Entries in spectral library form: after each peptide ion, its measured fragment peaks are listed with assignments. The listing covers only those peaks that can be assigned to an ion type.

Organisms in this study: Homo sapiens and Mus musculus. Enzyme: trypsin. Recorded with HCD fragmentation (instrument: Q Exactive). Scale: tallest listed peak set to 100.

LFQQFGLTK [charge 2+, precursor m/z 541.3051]
    101.071 ... 17 [Q immonium]
    120.081 ... 100 [F immonium]
    129.102 ... 14 [y1-H2O]
    130.086 ... 10 [y1-NH3]
    147.113 ... 19 [y1]
    201.123 ... 5 [y4-NH3 2+]
    215.139 ... 3 [internal-LT]
    230.150 ... 5 [y2-H2O]
    233.165 ... 88 [a2]
    248.161 ... 24 [y2]
    257.124 ... 8 [internal-QQ]
    261.160 ... 18 [b2]
    276.134 ... 15 [internal-FQ]
    333.154 ... 3 [internal-QFG]
    361.245 ... 5 [y3]
    389.219 ... 3 [b3]
    402.225 ... 23 [y7-H2O 2+]
    404.192 ... 5 [internal-FQQ]
    418.267 ... 22 [y4]
    446.237 ... 2 [internal-QFGL]
    476.251 ... 4 [y8-NH3 2+]
    484.763 ... 2 [y8 2+]
    565.335 ... 28 [y5]
    675.380 ... 7 [y6-H2O]
    676.368 ... 15 [y6-NH3]
    693.393 ... 20 [y6]
    803.444 ... 12 [y7-H2O]
    804.428 ... 36 [y7-NH3]
    821.453 ... 28 [y7]
    968.520 ... 15 [y8]
Confidence: 0.99

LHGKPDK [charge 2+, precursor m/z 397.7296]
    110.071 ... 12 [H immonium]
    129.102 ... 31 [y1-H2O]
    130.086 ... 13 [y1-NH3]
    147.113 ... 28 [y1]
    223.155 ... 23 [a2]
    251.150 ... 100 [b2]
    283.177 ... 17 [internal-GKP]
    323.180 ... 4 [internal-HGK]
    332.182 ... 10 [y6-H2O 2+]
    341.187 ... 26 [y6 2+]
    359.193 ... 10 [y3]
    544.310 ... 9 [y5]
Confidence: 0.85